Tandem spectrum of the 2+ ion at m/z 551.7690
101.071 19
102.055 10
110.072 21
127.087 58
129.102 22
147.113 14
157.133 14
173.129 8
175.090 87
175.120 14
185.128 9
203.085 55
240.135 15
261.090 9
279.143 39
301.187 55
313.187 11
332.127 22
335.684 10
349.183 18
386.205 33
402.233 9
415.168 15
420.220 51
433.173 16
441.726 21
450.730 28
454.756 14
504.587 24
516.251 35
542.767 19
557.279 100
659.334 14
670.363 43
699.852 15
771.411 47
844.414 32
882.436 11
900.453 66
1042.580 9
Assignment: AMETLHASSR
Probability: 0.99
Molecular formula: C44H75N15O16S | Theoretical neutral mass: 1101.5237 Da | Precursor mass error: -0.2 ppm | Backbone bonds with an ion: 8 of 9 | Protein: Gamma-aminobutyric acid type B receptor subunit 2 (Gabbr2, Q80T41) | Position in protein: 371-380
Explained peaks: E immonium 102.06, H immonium 110.07, a2 175.09, y1 175.12, b2 203.09, ME internal 261.09, y5++ 279.14, b3 332.13, y6++ 335.68, y3 349.18, y7++ 386.21, b4-H2O 415.17, y4 420.22, b4 433.17, y8-H2O++ 441.73, y8++ 450.73, y9++ 516.25, p-H2O++ 542.77, y5 557.28, y6 670.36, y7 771.41, y8-H2O 882.44, y8 900.45

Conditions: Derived from Mus musculus. The sample: material: brain. Digested with trypsin. For these measurements the instrument was Q Exactive.